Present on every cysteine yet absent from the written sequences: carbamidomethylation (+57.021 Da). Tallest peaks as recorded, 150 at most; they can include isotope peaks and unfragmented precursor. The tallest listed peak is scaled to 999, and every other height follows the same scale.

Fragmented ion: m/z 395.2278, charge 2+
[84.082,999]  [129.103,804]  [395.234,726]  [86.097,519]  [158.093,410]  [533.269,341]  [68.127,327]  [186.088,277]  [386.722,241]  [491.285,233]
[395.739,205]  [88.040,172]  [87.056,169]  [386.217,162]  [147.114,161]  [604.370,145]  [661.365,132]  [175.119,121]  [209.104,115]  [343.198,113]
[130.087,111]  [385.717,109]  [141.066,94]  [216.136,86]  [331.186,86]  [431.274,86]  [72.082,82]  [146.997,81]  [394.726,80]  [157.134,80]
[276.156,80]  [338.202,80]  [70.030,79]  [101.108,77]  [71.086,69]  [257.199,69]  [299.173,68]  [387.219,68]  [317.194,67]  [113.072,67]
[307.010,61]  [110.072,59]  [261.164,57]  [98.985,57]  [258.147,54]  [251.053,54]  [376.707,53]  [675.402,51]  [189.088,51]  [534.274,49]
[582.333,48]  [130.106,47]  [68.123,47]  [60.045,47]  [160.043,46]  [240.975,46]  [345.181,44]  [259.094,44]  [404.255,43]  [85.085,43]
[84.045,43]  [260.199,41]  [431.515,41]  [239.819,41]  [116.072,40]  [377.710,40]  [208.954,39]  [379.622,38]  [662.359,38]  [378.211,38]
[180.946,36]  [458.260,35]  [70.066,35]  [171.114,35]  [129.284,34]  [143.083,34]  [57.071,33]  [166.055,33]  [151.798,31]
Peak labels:
60.045: immonium S
84.045: immonium E-H2O
84.082: immonium K-NH3
85.085: immonium K-NH3 isotope
86.097: immonium L/I
87.056: a1
101.108: immonium K
129.103: y1-H2O
130.087: y1-NH3
130.106: y1-H2O isotope
147.114: y1
158.093: a2
186.088: b2
258.147: y2-H2O
276.156: y2
299.173: b3
338.202: y6^2+
345.181: internal SKE
404.255: y3
458.260: internal ISKE
491.285: y4
604.370: y5
675.402: y6
What it could be:
1) NAISKEK (confidence 99%)
Monoisotopic mass: 788.4392 Da
Mass error: +2.3 ppm
Backbone bonds with an ion: 6 of 6

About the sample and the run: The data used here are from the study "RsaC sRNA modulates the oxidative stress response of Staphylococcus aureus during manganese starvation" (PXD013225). This sample is of Staphylococcus aureus origin. Sample conditions: material: cytoplasmic proteins; method: label-free nanoLC-MS/MS. Cleaved with trypsin.